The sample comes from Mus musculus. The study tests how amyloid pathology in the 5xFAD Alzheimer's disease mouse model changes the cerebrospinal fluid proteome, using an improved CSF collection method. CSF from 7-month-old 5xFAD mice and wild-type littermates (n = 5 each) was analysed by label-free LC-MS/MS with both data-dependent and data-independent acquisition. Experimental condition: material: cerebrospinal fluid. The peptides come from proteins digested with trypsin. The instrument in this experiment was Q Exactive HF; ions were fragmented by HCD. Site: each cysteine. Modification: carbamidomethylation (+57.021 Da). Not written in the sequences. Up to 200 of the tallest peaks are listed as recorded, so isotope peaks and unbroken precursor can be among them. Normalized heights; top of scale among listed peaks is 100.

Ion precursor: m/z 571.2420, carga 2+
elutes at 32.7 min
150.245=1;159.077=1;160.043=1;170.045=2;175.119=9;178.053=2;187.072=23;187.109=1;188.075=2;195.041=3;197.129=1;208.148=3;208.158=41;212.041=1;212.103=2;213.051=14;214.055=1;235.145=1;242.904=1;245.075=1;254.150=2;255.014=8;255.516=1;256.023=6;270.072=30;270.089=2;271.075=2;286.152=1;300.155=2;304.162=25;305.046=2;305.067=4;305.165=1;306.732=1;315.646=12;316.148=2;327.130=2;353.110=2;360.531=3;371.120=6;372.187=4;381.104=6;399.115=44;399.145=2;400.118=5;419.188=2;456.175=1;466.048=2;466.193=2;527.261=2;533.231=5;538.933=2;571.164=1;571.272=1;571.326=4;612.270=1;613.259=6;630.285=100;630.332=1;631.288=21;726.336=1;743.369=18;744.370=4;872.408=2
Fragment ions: 630.285 -> y5, 399.115 -> b4, 270.072 -> b3, 304.162 -> y2, 187.072 -> internal-GE, 631.288 -> y5 M+1, 743.369 -> y6, 213.051 -> b2, 315.646 -> y5^2, 175.119 -> y1, 371.120 -> a4, 613.259 -> y5-NH3, 381.104 -> b4-H2O, 533.231 -> y4, 400.118 -> b4 M+1, 744.370 -> y6 M+1, 372.187 -> y6^2, 195.041 -> b2-H2O, 872.408 -> y7, 271.075 -> b3 M+1, 419.188 -> y3, 327.130 -> internal-PND, 300.155 -> internal-GEL, 188.075 -> internal-GE M+1, 212.103 -> internal-PN, 316.148 -> y5^2 M+1, 612.270 -> y5-H2O, 286.152 -> y2-H2O, 456.175 -> internal-PNDE, 214.055 -> b2 M+1, 159.077 -> internal-GE-CO, 726.336 -> y6-NH3, 245.075 -> internal-DE, 305.165 -> y2 M+1
Putative peptide: DN(-nh3)GELPNDER
Chance of being right: 0.75
Alternatives: none
Measured neutral mass: 1140.469 Da